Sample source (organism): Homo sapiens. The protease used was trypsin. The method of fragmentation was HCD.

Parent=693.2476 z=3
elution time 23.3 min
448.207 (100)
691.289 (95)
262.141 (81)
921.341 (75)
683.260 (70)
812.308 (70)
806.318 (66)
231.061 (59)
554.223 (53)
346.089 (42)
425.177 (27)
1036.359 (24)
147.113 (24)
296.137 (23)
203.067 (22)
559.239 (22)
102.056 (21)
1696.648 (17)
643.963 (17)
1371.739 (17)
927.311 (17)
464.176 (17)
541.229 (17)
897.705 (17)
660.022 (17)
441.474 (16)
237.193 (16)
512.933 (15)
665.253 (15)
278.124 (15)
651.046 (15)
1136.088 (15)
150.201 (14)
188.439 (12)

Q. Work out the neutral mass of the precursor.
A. Applying (m/z − 1.00728) × 3 yields 2076.721 Da.

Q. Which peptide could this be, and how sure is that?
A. SAHEEEEDDDDDDQGEDK (confidence 0.99)

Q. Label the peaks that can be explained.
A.
y4 448.207
y6 691.289
y2 262.141
y8 921.341
b6 683.260
b7 812.308
y7 806.318
internal-DD 231.061
b5 554.223
internal-DDD 346.089
b4 425.177
y9 1036.359
y1 147.113
b3 296.137
internal-DD-CO 203.067
y5-NH3 559.239
immonium E 102.056
b8++ 464.176
b6-H2O 665.253
b3-H2O 278.124

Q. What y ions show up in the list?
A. y1, y2, y4, y6, y7, y8 and y9.

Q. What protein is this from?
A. Protein FAM171A1 (FAM171A1, Q5VUB5), residues 855 to 872.

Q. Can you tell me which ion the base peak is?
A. The ion at m/z 448.207 is y4, corresponding to the last 4 residues (GEDK), charge 1+.

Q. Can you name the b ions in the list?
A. b3, b4, b5, b6, b7 and b8.